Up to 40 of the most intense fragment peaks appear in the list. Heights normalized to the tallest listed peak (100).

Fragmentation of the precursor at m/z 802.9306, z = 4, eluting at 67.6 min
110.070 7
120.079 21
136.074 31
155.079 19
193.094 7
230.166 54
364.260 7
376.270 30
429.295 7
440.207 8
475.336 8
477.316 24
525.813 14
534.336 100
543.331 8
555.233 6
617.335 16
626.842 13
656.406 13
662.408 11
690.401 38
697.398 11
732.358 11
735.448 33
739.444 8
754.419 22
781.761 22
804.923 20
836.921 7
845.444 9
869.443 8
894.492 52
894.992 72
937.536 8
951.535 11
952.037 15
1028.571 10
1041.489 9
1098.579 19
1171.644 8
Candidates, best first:
* FNAK(tmt)PGVIDSK(tmt)GDIPGLGDDGYGTK(tmt) | strong
Monoisotopic mass: 3207.7384 Da
Explained intensity: 69%
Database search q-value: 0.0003
Organism: Mus musculus
Observed mass: 3207.693 Da
Order taken from the database: F1-K4, P5-D9, S10-D13, I14-L17, G18-D19
Fragment annotation: imm F = 120.079 | imm Y = 136.074 | int PG = 155.079 | tag ion = 230.166 | y(1) = 376.270 | int AK(tmt) = 429.295 | int PGLGD = 440.207 | y(2) = 477.316 | y(3) = 534.336 | int PGLGDD = 555.233 | int DSK(tmt)G = 617.335 | a(4) = 662.408 | b(4) = 690.401 | y(4) = 697.398 | y(5) = 754.419 | y(6) = 869.443 | b(13)++ = 894.492 | b(13)++ M+1 = 894.992 | y(8) = 1041.489 | b(9) = 1171.644

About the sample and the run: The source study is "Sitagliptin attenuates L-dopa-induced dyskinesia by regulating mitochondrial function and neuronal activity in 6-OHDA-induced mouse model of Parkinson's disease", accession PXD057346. The sample was taken from Mus musculus. The sample: run type: fraction series; material: striatum; mixed conditions: vehicle + L-dopa and sitagliptin + L-dopa; fraction: fraction 01. Proteins were digested with trypsin. The measurements used Orbitrap Exploris 240 as the mass spectrometer and HCD for fragmentation.